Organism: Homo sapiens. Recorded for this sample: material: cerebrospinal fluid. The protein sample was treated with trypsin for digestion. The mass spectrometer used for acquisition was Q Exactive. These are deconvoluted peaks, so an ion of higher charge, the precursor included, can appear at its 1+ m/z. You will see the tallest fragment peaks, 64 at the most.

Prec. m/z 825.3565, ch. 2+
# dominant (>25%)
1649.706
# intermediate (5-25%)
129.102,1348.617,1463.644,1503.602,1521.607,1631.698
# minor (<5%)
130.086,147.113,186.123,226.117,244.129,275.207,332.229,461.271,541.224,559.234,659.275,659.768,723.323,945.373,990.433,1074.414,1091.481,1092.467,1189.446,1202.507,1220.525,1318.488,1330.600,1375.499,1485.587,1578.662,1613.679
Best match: ADDKETC(+57.02)FAEEGKK plus a sodium ion in place of a proton (+21.982 Da), site not determined
Est. probability: 90%
Protein: Albumin (ALB, P02768); Precursor neutral mass: 1648.698 Da
Annotation: 1649.706: precursor | 1463.644: y12 | 1503.602: b13 | 129.102: y1-H2O | 1348.617: y11 | 1220.525: y10 | 147.113: y1 | 332.229: y3 | 1091.481: y9 | 1318.488: b11 | 1189.446: b10 | 1202.507: y10-H2O | 1485.587: b13-H2O | 559.234: b5 | 130.086: y1-NH3 | 461.271: y4 | 275.207: y2 | 1578.662: y13 | 723.323: y12-H2O(2+) | 1375.499: b12 | 1330.600: y11-H2O | 990.433: y8 | 541.224: b5-H2O